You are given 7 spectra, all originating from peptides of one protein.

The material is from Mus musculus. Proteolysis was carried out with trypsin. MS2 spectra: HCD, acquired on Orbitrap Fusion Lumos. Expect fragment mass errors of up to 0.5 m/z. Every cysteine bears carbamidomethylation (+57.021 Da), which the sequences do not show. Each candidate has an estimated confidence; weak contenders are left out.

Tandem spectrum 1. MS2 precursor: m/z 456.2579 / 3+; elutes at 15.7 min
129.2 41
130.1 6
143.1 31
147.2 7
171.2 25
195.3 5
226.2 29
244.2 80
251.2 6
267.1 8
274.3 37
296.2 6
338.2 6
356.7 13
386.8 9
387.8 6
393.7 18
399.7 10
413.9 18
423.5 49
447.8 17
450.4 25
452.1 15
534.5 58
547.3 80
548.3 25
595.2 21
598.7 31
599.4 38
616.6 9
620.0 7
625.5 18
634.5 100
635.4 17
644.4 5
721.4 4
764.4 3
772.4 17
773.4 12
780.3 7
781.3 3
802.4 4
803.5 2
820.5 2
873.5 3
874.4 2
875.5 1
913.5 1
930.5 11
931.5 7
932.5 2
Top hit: VAEHGTPKPFRK - 0.99
What each peak is: 129.2 -> y1-H2O | 143.1 -> a2 | 147.2 -> y1 | 171.2 -> b2 | 274.3 -> b8 3+ or y4 2+ | 356.7 -> y9 3+ | 386.8 -> y6 2+ | 399.7 -> y10 3+ | 423.5 -> y11 3+ | 534.5 -> y9 2+ | 547.3 -> y4 | 548.3 -> y4 isotope | 595.2 -> b6 | 598.7 -> y10 2+ | 625.5 -> y11-H2O 2+ | 634.5 -> y11 2+ | 772.4 -> y6 | 802.4 -> b8-H2O | 803.5 -> b8-H2O isotope | 820.5 -> b8 | 873.5 -> y7 | 874.4 -> y7 isotope | 930.5 -> y8 | 931.5 -> y8 isotope

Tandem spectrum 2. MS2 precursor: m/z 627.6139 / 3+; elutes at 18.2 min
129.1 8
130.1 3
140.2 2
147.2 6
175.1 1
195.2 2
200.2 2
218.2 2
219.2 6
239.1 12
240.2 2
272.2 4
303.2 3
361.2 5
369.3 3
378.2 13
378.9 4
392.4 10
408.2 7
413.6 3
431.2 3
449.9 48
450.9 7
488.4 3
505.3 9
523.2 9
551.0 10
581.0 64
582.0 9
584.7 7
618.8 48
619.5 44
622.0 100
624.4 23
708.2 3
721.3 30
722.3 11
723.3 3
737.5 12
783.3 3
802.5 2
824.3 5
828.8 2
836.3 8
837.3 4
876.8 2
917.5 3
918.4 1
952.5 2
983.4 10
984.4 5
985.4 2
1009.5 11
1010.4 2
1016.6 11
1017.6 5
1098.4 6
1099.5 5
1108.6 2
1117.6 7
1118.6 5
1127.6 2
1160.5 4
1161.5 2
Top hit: VERSSSHDFDPTDSSSK - 0.99
What each peak is: 129.1 -> y1-H2O | 147.2 -> y1 | 303.2 -> y3-H2O | 361.2 -> y7 2+ | 392.4 -> b7 2+ | 408.2 -> y4 | 449.9 -> b8 2+ | 505.3 -> y5-H2O | 523.2 -> y5 | 581.0 -> b10 2+ | 622.0 -> precursor-H2O 3+ | 624.4 -> y6 | 721.3 -> y7 | 722.3 -> y7 isotope | 737.5 -> b13 2+ | 783.3 -> b7 | 824.3 -> b15 2+ | 836.3 -> y8 | 837.3 -> y8 isotope | 983.4 -> y9 | 984.4 -> y9 isotope | 1098.4 -> y10 | 1099.5 -> y10 isotope | 1160.5 -> b10 | 1161.5 -> b10 isotope

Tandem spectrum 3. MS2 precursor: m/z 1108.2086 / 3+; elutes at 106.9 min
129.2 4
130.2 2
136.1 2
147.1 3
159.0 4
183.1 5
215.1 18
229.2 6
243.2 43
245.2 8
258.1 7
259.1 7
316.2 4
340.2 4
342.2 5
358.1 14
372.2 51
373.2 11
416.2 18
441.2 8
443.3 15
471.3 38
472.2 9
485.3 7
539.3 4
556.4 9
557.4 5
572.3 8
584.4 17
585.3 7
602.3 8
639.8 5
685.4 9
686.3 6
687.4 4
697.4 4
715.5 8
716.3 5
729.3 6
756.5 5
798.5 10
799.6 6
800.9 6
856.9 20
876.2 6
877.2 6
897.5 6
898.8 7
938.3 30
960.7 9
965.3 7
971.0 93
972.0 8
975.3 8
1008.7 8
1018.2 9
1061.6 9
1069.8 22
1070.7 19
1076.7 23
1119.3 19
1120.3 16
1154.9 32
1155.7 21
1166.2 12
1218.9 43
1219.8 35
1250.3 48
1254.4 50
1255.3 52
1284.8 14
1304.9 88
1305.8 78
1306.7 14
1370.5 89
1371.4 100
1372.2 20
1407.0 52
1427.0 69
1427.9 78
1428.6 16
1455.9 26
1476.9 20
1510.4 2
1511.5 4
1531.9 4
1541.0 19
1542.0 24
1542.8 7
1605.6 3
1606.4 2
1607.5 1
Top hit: IEEVLMTAQAVEEERSSTMQYVILMYMK - 0.99
What each peak is: 129.2 -> y1-H2O | 136.1 -> immonium Y | 147.1 -> y1 | 215.1 -> a2 | 243.2 -> b2 | 372.2 -> b3 | 373.2 -> b3 isotope | 441.2 -> y3 | 443.3 -> a4 | 471.3 -> b4 | 472.2 -> b4 isotope | 556.4 -> a5 | 572.3 -> y4 | 584.4 -> b5 | 585.3 -> b5 isotope | 685.4 -> y5 | 697.4 -> b6-H2O | 715.5 -> b6 | 716.3 -> b6 isotope | 798.5 -> y6 | 799.6 -> y6 isotope | 876.2 -> y14 2+ | 897.5 -> y7 | 1069.8 -> y17 2+ | 1119.3 -> y18 2+ | 1154.9 -> y19 2+ | 1218.9 -> y20 2+ | 1254.4 -> y21 2+ | 1304.9 -> y22 2+ | 1370.5 -> y23 2+ | 1427.0 -> y24 2+ | 1531.9 -> y26-H2O 2+ | 1541.0 -> y26 2+ | 1605.6 -> y27 2+

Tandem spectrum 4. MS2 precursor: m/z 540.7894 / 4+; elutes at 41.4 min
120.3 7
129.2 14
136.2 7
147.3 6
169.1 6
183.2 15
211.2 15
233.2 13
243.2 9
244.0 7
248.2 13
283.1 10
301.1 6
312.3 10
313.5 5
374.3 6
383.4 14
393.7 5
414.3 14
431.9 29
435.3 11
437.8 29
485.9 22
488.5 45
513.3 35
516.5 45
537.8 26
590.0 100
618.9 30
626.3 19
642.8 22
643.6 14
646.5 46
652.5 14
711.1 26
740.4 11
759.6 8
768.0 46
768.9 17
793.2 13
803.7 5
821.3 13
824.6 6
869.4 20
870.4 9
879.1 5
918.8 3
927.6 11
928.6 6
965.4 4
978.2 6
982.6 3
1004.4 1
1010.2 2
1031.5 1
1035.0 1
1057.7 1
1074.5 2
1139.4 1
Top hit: RQEVINELFYTERAHVR - 0.99
What each peak is: 120.3 -> immonium F | 129.2 -> a1 | 136.2 -> immonium Y | 393.7 -> y9 3+ | 414.3 -> b3 | 435.3 -> b7 2+ | 513.3 -> b4 | 516.5 -> y8 2+ | 590.0 -> y9 2+ | 626.3 -> b5 | 646.5 -> y10 2+ | 711.1 -> y11 2+ | 740.4 -> b6 | 768.0 -> y12 2+ | 824.6 -> y13 2+ | 869.4 -> b7 | 870.4 -> b7 isotope | 965.4 -> b8-NH3 | 982.6 -> b8 | 1031.5 -> y8

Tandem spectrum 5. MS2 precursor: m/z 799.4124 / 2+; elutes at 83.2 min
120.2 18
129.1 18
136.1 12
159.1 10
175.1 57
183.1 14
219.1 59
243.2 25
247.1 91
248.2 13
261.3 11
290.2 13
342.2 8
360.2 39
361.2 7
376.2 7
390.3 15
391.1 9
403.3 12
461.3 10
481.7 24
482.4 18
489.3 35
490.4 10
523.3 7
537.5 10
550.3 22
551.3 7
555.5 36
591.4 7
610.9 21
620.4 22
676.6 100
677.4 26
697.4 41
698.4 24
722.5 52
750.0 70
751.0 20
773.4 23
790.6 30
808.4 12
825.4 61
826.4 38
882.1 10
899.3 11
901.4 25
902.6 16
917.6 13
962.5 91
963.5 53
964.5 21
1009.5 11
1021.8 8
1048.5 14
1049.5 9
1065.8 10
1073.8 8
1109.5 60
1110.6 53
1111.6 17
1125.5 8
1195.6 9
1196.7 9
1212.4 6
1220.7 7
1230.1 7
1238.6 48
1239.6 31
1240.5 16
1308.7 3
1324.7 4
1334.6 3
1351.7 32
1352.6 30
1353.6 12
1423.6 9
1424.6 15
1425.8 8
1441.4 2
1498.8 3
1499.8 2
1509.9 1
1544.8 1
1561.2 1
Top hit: VFLEFHQFFLDR - 0.99
What each peak is: 175.1 -> y1 | 219.1 -> a2 | 247.1 -> b2 | 290.2 -> y2 | 342.2 -> b3-H2O | 360.2 -> b3 | 361.2 -> b3 isotope | 403.3 -> y3 | 461.3 -> a4 | 481.7 -> y7 2+ | 489.3 -> b4 | 490.4 -> b4 isotope | 550.3 -> y4 | 551.3 -> y4 isotope | 555.5 -> y8 2+ | 610.9 -> y9-H2O 2+ | 676.6 -> y10 2+ | 697.4 -> y5 | 698.4 -> y5 isotope | 750.0 -> y11 2+ | 773.4 -> b6 | 790.6 -> precursor-H2O 2+ | 808.4 -> y6-NH3 | 825.4 -> y6 | 826.4 -> y6 isotope | 901.4 -> b7 | 902.6 -> b7 isotope | 962.5 -> y7 | 963.5 -> y7 isotope | 1048.5 -> b8 | 1049.5 -> b8 isotope | 1109.5 -> y8 | 1195.6 -> b9 | 1220.7 -> y9-H2O | 1238.6 -> y9 | 1239.6 -> y9 isotope | 1308.7 -> b10 | 1334.6 -> y10-NH3 | 1351.7 -> y10 | 1352.6 -> y10 isotope | 1423.6 -> b11 | 1498.8 -> y11 | 1499.8 -> y11 isotope

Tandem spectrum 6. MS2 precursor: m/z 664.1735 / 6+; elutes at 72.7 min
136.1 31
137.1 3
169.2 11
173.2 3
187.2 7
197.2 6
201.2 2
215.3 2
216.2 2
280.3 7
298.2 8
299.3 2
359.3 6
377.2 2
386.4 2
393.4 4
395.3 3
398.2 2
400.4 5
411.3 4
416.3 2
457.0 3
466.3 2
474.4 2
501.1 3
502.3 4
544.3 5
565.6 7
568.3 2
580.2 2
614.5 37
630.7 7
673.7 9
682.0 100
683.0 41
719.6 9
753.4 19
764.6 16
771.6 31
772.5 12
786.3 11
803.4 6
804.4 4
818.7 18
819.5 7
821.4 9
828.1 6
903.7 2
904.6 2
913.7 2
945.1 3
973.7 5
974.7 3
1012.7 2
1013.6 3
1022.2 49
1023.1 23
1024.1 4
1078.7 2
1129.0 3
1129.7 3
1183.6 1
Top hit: EQHANGALKEGDGGYPVTIPGPHLPVSEERWALDALR - 0.99
What each peak is: 136.1 -> immonium Y | 359.3 -> y3 | 395.3 -> b3 | 411.3 -> b8 2+ | 466.3 -> b4 | 474.4 -> y4 | 580.2 -> b5 | 682.0 -> y18 3+ | 719.6 -> y19 3+ | 753.4 -> y20 3+ | 764.6 -> b15 2+ | 771.6 -> y13 2+ | 786.3 -> y21 3+ | 803.4 -> b8-H2O | 818.7 -> y22 3+ | 821.4 -> b8 | 828.1 -> y14 2+ | 973.7 -> y17 2+ | 1022.2 -> y18 2+

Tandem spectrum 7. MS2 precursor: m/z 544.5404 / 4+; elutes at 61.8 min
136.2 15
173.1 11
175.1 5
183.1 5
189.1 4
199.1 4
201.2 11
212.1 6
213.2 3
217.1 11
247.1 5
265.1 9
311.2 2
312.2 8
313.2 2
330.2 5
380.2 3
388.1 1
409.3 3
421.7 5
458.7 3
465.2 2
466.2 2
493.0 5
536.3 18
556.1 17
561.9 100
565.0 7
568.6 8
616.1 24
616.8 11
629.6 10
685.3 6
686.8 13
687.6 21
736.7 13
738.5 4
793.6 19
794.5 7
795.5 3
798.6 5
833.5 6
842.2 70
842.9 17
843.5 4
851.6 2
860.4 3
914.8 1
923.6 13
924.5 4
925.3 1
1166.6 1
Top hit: LSEYPNVDELRNLDLTKR - 0.99
What each peak is: 136.2 -> immonium Y | 173.1 -> a2 | 175.1 -> y1 | 183.1 -> b2-H2O | 201.2 -> b2 | 312.2 -> b3-H2O | 330.2 -> b3 | 465.2 -> a4 | 561.9 -> y14 3+ | 565.0 -> y9 2+ | 616.1 -> y15 3+ | 629.6 -> y10 2+ | 686.8 -> y11 2+ | 736.7 -> y12 2+ | 793.6 -> y13 2+ | 842.2 -> y14 2+ | 923.6 -> y15 2+

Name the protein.
Rho guanine nucleotide exchange factor 12 (Arhgef12, Q8R4H2).